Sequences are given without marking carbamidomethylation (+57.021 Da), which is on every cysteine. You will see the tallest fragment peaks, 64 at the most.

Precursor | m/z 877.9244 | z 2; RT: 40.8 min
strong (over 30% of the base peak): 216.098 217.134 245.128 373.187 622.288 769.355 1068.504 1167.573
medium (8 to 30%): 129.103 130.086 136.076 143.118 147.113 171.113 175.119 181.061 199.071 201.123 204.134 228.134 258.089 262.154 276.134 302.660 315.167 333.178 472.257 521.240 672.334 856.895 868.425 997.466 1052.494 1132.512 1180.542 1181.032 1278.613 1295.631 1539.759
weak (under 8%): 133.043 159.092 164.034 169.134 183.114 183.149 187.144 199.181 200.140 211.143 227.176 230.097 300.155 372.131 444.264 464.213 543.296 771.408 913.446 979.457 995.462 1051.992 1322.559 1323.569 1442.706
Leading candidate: SQPFQVAEVFTGMEGK
Reliability: very high, 99%
Modifications: none
Chemical formula: C78H119N19O25S
Calculated monoisotopic mass: 1753.8345 Da
Mass error: -0.2 ppm
Explained intensity: 72%
Cleavages seen: 14 of 15
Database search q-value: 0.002
From protein: ATP synthase subunit beta (EmuJ_000752000, A0A068YCF1)
Residues: 461-476
Protein's organism: Echinococcus multilocularis
Precursor neutral mass: 1753.834 Da
Order not shown by the fragments: S1-Q2
Peak annotations: 129.103 is y1-H2O | 130.086 is y1-NH3 | 143.118 is VA-CO internal | 147.113 is y1 | 171.113 is VA internal | 199.071 is b2-NH3 | 200.140 is QV-CO internal | 204.134 is y2 | 216.098 is b2 | 217.134 is PF-CO internal | 228.134 is QV internal | 245.128 is PF internal | 276.134 is FQ internal | 300.155 is VAE internal | 315.167 is y3-H2O | 333.178 is y3 | 373.187 is QPF internal | 464.213 is y4 | 472.257 is PFQV internal | 521.240 is y5 | 543.296 is PFQVA internal | 622.288 is y6 | 672.334 is PFQVAE internal | 769.355 is y7 | 868.425 is y8 | 979.457 is y9-H2O | 997.466 is y9 | 1068.504 is y10 | 1167.573 is y11 | 1278.613 is y12-NH3 | 1295.631 is y12 | 1442.706 is y13 | 1539.759 is y14

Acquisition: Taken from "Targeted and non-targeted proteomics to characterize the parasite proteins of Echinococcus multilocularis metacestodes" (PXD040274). organism=Echinococcus multilocularis. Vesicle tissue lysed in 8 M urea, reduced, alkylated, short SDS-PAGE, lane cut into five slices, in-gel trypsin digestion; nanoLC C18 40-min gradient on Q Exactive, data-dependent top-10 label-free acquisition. Recorded for this sample: material: metacestode vesicle tissue; method: nanoLC C18, Q Exactive, data-dependent label-free. Enzyme used for proteolysis: trypsin. Fragmented using HCD.